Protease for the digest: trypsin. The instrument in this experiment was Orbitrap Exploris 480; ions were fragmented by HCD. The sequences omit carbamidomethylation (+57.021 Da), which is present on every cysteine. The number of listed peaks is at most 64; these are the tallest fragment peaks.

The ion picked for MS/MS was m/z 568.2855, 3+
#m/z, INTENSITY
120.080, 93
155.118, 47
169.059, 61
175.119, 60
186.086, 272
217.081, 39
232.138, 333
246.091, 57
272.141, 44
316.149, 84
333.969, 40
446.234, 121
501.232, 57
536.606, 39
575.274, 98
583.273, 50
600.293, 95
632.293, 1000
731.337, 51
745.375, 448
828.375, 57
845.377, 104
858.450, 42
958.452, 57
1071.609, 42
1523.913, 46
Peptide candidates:
- ANVSEVMNIIGEVDGR, high, 99%
Modified residues: none
Chemical formula: C70H119N21O26S
Share of listed intensity explained: 88%
Bonds covered: 11 of 15
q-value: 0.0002
Ion assignments: 632.293 [y6]; 745.375 [y7]; 232.138 [y2]; 186.086 [b2]; 446.234 [y4]; 845.377 [b8]; 575.274 [y5]; 600.293 [b6]; 316.149 [int(VSE)]; 169.059 [b2-NH3]; 175.119 [y1]; 501.232 [b5]; 958.452 [b9]; 246.091 [int(MN)]; 731.337 [b7]; 583.273 [b6-NH3]; 858.450 [y8]; 217.081 [int(SE)]